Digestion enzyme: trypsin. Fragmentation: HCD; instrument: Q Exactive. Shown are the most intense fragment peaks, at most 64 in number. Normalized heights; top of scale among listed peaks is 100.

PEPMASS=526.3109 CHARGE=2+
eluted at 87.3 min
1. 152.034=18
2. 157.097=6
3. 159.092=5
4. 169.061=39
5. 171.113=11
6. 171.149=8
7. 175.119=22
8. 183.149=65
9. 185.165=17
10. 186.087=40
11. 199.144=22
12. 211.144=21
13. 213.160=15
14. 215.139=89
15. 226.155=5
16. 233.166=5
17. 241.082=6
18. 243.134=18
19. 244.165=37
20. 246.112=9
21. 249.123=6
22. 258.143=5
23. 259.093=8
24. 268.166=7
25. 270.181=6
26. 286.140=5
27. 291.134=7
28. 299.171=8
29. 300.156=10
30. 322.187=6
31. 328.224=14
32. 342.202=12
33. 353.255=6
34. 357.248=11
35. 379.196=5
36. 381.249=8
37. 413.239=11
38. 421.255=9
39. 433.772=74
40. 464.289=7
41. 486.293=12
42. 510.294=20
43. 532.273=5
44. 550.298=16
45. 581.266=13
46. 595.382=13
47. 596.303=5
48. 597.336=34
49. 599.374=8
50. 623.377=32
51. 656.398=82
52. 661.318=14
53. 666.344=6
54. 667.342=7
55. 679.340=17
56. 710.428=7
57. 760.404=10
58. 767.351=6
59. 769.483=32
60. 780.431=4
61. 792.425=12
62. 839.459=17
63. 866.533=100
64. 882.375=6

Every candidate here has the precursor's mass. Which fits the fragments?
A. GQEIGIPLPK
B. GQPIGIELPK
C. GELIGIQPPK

Answer: B (GQPIGIELPK). Matching the b and y ions to the spectrum gives 5 for A, 9 for B and 3 for C.

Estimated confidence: 99%
Peak labels: 169.06 (b2-NH3); 186.09 (b2); 226.16 (y2-H2O); 244.17 (y2); 268.17 (internal PIG); 300.16 (internal GIE); 357.25 (y3); 379.20 (b4-NH3); 381.25 (internal PIGI); 413.24 (internal IGIE); 433.77 (y8^2+); 486.29 (y4); 510.29 (internal PIGIE); 599.37 (y5); 623.38 (internal PIGIEL); 656.40 (y6); 769.48 (y7); 866.53 (y8)
Further peaks fit a co-eluting peptide: EELEEVFR [z=2] - 175.12 (y1); 259.09 (b2); 322.19 (y2); 421.26 (y3); 550.30 (y4); 679.34 (y5); 792.43 (y6)